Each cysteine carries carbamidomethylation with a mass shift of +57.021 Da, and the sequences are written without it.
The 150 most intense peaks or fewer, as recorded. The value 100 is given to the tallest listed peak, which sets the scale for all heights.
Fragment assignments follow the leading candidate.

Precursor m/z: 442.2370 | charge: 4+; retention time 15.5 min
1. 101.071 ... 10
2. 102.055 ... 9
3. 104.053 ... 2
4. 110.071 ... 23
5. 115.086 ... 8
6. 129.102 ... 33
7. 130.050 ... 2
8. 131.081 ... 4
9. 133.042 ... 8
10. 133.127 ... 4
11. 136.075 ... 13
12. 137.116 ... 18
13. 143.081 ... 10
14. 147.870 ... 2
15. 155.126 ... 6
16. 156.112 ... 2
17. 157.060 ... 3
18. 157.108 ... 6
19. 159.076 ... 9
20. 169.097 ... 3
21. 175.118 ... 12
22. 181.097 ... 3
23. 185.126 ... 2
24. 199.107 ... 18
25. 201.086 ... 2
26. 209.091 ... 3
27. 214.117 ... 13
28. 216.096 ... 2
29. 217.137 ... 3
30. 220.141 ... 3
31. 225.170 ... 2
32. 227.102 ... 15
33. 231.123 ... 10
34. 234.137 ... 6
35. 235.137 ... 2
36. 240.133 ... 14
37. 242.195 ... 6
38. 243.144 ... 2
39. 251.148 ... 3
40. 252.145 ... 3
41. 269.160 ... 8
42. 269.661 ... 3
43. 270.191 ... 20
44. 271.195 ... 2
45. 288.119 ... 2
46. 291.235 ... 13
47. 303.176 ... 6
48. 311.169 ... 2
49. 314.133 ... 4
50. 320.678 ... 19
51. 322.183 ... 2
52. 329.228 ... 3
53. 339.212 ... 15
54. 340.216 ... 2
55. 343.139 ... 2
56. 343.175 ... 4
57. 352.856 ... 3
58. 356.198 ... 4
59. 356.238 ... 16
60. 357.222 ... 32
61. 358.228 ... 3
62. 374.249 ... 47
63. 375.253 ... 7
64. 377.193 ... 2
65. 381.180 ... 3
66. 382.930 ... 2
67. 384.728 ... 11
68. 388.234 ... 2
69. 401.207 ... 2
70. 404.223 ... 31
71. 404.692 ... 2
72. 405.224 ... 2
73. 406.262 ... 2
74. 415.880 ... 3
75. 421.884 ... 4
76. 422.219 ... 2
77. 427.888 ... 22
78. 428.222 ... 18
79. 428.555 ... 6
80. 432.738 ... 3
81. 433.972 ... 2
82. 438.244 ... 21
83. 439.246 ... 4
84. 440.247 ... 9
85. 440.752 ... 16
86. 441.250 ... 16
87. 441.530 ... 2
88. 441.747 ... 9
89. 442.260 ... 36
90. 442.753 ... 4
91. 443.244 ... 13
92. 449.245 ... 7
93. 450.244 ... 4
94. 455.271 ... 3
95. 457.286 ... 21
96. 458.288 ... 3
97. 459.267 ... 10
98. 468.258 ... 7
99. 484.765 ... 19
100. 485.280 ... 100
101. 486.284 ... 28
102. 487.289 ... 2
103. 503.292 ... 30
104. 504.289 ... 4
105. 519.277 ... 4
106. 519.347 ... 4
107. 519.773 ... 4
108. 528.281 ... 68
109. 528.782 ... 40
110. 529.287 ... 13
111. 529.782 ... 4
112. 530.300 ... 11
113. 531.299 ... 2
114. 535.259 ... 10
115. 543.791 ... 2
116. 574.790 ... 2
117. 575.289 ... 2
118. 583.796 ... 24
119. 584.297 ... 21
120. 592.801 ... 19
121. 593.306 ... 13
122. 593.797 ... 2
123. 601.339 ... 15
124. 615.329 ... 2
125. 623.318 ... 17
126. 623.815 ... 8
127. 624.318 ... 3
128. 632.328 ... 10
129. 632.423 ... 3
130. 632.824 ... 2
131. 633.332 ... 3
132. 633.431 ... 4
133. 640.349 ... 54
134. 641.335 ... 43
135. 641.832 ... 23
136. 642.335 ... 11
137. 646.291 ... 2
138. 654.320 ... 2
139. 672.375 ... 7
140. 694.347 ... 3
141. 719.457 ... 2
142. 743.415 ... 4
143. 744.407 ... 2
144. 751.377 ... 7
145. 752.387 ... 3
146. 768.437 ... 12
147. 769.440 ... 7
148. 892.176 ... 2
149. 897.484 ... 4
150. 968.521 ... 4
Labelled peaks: immonium Q 101.071, immonium E 102.055, immonium H 110.071, SA-28 internal 131.081, y(1)-18 157.108, SA internal 159.076, y(1) 175.118, PE-28 internal 199.107, AE internal 201.086, PE-18 internal 209.091, SQ internal 216.096, PE internal 227.102, b(4)-18^2 234.137, a(2) 242.195, b(4)^2 243.144, b(2) 270.191, b(2) 13C 271.195, ESA internal 288.119, y(2) 303.176, PES internal 314.133, y(5)^2 320.678, a(3) 329.228, b(3)-18 339.212, b(3)-18 13C 340.216, b(3) 357.222, b(3) 13C 358.228, y(6)^2 384.728, y(3) 404.223, y(3) 13C 405.224, b(11)^3 421.884, b(11)^3 13C 422.219, y(11)^3 427.888, y(11)^3 13C 428.222, y(11)^3 13C2 428.555, y(7)^2 449.245, a(4) 457.286, a(4) 13C 458.288, b(4)-17 468.258, y(8)^2 484.765, b(4) 485.280, b(4) 13C 486.284, b(4) 13C2 487.289, y(4) 503.292, y(9)-18^2 519.277, y(9)-17^2 519.773, y(9)^2 528.281, y(9)^2 13C 528.782, y(9)^2 13C2 529.287, y(10)-18^2 583.796, y(10)-18^2 13C 584.297, y(10)^2 592.801, y(10)^2 13C 593.306, y(5)-17 623.318, y(5)-17 13C 624.318, b(11)^2 632.328, b(11)^2 13C 632.824, y(5) 640.349, b(6)-17 694.347, y(6) 768.437, y(6) 13C 769.440, y(7) 897.484, y(8) 968.521
Best match: RLSQPESAEKHVTQR
Assignment confidence: almost certain
Calculated mass: 1764.9231 Da
Source protein: Apoptotic chromatin condensation inducer in the nucleus (ACIN1, Q9UKV3)
Location: 708-722
Observed mass: 1764.919 Da
Residues whose order the peaks leave open: R1-L2

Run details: Sample from Homo sapiens. The sample: extract: whole proteome; method: triplex SILAC (light/medium/heavy), basic reversed-phase fractionation, Q Exactive; silac mix: light lenalidomide 1 uM, medium lenalidomide 10 uM, heavy DMSO; fraction: 13. The digest was prepared with trypsin. Fragmented by HCD.